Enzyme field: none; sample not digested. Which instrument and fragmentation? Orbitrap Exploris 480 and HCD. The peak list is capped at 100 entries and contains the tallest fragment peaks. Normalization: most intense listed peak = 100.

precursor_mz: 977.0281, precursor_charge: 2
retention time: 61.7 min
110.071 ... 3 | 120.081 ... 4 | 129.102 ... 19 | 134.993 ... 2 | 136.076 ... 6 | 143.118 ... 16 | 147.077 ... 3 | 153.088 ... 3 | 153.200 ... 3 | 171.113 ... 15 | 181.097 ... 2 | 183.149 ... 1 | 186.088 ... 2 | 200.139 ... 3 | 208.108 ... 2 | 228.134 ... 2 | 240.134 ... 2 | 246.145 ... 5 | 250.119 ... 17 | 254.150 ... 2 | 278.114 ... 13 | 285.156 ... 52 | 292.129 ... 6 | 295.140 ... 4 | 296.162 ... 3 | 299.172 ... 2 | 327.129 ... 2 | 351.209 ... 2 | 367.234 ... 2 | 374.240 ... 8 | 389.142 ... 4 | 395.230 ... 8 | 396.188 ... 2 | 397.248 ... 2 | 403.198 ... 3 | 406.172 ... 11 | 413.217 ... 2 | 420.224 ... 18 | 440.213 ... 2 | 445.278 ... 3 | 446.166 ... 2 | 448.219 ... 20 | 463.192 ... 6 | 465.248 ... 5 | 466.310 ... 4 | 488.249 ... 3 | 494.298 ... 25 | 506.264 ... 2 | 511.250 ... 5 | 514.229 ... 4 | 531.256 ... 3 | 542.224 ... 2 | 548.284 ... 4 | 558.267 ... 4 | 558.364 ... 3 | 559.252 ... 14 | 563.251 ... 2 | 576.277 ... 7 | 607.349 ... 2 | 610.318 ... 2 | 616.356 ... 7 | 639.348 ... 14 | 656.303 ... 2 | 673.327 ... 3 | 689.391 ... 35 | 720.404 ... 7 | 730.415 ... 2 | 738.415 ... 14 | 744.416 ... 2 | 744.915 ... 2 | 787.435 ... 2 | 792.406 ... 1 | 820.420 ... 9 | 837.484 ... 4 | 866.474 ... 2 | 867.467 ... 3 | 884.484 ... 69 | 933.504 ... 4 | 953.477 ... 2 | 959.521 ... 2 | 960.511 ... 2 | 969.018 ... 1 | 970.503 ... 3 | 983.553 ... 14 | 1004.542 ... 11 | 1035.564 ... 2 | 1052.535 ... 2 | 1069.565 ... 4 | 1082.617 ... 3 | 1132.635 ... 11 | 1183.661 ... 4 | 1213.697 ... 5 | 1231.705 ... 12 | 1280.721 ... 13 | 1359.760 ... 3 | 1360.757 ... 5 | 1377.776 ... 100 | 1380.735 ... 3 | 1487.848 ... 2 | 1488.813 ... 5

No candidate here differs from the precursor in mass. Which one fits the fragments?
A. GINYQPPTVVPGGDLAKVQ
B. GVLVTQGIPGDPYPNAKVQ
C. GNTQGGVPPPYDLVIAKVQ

A, GINYQPPTVVPGGDLAKVQ. b and y ions matched in the spectrum: 21 for A, 4 for B and 5 for C.

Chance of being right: 0.99
Fragment annotation:
Imm-Y 136.076
a2 143.118
y1 147.077
b2 171.113
AK internal 200.139
y2-H2O 228.134
y2 246.145
NY-CO internal 250.119
VPG internal 254.150
NY internal 278.114
b3 285.156
YQ internal 292.129
PPT internal 296.162
PGGD internal 327.129
y3 374.240
PPTV internal 395.230
PTVV internal 397.248
NYQ internal 406.172
a4 420.224
PGGDL internal 440.213
y4 445.278
b4 448.219
PPTVV internal 494.298
PGGDLA internal 511.250
a5 548.284
b5-H2O 558.267
y5 558.364
b5-NH3 559.252
b5 576.277
b6-NH3 656.303
b6 673.327
y14++ 689.391
y7 730.415
y15-H2O++ 744.416
y15-NH3++ 744.915
y8 787.435
y9-H2O 866.474
y9-NH3 867.467
y9 884.484
b9-NH3 953.477
b9 970.503
y10 983.553
b10-NH3 1052.535
b10 1069.565
y11 1082.617
y12 1183.661
y13 1280.721
y14-H2O 1359.760
y14-NH3 1360.757
y14 1377.776
y15-NH3 1488.813